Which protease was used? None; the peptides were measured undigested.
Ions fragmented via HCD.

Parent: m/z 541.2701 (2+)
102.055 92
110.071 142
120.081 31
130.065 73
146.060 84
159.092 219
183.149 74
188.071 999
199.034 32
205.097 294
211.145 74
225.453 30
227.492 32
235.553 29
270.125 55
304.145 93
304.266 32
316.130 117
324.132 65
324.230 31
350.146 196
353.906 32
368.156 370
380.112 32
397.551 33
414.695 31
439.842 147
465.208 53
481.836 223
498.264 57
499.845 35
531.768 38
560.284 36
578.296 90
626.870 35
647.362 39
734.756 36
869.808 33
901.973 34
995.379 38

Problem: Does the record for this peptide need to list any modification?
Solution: None.

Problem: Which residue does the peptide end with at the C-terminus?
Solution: It is tryptophan (W).

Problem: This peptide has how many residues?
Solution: 9 residues.

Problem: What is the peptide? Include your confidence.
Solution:
- ETHPLLGEW (confidence 0.98)

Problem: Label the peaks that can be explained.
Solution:
- 102.055: a1
- 110.071: imm H
- 159.092: imm W
- 205.097: y1
- 316.130: y2-H2O
- 324.230: int. PLL
- 350.146: b3-H2O
- 368.156: b3
- 465.208: b4
- 560.284: b5-H2O
- 578.296: b5